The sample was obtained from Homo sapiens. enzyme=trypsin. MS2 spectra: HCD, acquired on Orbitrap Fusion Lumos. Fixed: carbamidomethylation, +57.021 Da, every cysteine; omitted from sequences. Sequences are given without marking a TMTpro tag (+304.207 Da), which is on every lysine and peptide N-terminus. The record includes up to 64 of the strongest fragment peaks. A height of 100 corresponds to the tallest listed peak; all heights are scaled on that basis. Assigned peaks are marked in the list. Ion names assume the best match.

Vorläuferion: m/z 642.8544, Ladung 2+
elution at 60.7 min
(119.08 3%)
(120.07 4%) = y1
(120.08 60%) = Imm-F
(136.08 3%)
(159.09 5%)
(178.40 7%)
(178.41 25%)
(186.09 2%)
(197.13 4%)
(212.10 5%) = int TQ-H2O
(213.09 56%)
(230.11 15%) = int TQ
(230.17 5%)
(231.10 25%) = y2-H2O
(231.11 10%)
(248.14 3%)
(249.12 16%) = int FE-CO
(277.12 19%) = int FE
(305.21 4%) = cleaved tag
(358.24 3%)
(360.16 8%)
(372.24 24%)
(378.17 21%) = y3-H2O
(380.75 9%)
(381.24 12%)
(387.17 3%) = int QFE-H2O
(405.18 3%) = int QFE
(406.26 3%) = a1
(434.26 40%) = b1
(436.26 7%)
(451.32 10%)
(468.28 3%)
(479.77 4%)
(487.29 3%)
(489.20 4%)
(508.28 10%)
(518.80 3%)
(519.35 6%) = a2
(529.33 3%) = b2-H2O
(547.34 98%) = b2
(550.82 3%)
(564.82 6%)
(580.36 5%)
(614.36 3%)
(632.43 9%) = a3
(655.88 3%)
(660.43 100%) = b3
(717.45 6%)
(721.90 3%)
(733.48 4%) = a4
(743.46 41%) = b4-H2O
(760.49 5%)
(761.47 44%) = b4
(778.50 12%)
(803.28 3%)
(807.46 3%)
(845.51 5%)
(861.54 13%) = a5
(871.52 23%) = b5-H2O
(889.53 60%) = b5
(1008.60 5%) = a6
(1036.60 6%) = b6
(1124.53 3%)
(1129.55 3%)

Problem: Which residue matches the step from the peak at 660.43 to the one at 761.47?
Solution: Taking the difference yields 101.04, in agreement with threonine (T), residue mass 101.05.

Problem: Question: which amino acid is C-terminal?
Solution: T = threonine.

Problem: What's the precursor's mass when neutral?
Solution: First m/z − 1.00728, then × 2: 1283.694 Da.

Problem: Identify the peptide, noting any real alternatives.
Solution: ELLTQFET 99%

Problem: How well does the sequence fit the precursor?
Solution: By calculation the m/z is 642.8540, which means an error of +0.7 ppm.

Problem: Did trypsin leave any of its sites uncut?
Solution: Count: 0.

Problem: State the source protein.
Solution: PWWP domain-containing protein 2B (PWWP2B, Q6NUJ5), residues 583 to 590.

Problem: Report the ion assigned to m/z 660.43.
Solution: mz=660.43; ion=b3; description=the first 3 residues (ELL), charge 1+